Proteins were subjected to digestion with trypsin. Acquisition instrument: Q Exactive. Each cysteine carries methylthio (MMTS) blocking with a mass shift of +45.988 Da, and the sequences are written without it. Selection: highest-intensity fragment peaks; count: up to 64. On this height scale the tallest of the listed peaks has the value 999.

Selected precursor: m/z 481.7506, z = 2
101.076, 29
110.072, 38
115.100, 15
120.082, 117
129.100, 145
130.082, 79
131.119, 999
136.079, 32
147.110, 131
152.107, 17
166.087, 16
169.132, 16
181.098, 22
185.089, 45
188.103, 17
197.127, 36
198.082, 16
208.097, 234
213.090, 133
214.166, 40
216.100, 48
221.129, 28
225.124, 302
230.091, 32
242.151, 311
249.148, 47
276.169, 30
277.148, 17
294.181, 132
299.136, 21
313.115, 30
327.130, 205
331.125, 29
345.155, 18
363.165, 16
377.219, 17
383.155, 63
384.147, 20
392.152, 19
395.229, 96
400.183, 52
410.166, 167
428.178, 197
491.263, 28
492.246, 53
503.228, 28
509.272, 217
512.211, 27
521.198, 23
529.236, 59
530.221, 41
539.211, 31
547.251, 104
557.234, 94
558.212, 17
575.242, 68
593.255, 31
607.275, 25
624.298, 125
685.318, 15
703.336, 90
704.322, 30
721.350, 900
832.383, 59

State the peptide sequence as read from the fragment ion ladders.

Precursor record: m/z 481.7506 | charge 2+ | neutral mass 961.487 Da.

The y series is read from the C-terminus and starts from water plus a proton (19.018):
y1 147.110: +128.092 = K
y2 294.181: +147.071 = F
y3 395.229: +101.048 = T
y4 509.272: +114.043 = N
y5 624.298: +115.026 = D
y6 721.350: +97.052 = P
MH+ - last y ion: 241.14 = possibly L/I + Q (order not shown)

That gives [241.14]PDNTFK; these steps do not settle the rest.

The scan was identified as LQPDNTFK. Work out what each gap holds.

LQ weighs 241.143, for the gap of 241.14.
The peptide's calculated mass is 961.487 Da.

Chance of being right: 99%
Fragment assignments:
  147.110 y1
  294.181 y2
  395.229 y3
  509.272 y4
  624.298 y5
  721.350 y6
  242.151 b2
  276.169 y2-H2O
  377.219 y3-H2O
  491.263 y4-H2O
  492.246 y4-NH3
  607.275 y5-NH3
  703.336 y6-H2O
  704.322 y6-NH3
  832.383 y7-NH3
  225.124 b2-NH3
  313.115 int(DNT-H2O)
  327.130 int(PDN)
  331.125 int(DNT)
  345.155 int(NTF-H2O)
  363.165 int(NTF)
  428.178 int(PDNT)
  575.242 int(PDNTF)
  120.082 Imm-F